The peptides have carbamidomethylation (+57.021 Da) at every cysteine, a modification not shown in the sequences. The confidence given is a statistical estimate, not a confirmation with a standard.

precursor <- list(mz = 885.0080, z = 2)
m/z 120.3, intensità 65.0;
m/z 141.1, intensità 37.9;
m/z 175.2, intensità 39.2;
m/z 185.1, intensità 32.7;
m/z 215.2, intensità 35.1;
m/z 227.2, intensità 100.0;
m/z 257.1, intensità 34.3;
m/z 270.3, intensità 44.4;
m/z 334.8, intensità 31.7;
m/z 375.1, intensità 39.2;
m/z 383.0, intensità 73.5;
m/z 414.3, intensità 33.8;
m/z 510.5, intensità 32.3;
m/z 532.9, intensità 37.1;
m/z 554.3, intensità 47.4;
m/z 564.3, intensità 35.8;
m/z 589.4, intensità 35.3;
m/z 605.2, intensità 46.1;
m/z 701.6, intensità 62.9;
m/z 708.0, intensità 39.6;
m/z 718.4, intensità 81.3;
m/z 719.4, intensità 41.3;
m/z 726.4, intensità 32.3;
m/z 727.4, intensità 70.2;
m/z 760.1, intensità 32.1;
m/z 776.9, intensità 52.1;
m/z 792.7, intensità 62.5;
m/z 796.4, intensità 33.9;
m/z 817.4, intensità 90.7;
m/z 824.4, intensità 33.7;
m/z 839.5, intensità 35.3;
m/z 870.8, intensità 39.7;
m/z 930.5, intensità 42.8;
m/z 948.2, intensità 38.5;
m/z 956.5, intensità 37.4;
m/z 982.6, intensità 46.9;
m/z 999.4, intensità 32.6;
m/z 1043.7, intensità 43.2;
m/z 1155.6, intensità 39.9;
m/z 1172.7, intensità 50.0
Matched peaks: y1 at 175.2 | b2 at 227.2 | y5 at 605.2 | y6 at 718.4 | y6 13C at 719.4 | b7 at 726.4 | y7 at 817.4 | b8 at 839.5 | y8 at 930.5 | y9 at 1043.7 | y10 at 1172.7
Candidate: LLLTGVELLVIDEADR
Confidence in the match: high
Calculated monoisotopic mass: 1767.9982 Da; Observed mass: 1768.001 Da; Order not fixed by the main ion series: L3-V6, D12-D15

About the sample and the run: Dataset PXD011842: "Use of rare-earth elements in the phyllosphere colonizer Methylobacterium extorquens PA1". The sample is from Methylorubrum extorquens PA1. Recorded for this sample: strain: PA1; material: bacterial cells. Protease used: trypsin. Run on Orbitrap Fusion, fragmented with HCD. Low-resolution MS/MS; allow 0.5 m/z on fragment masses.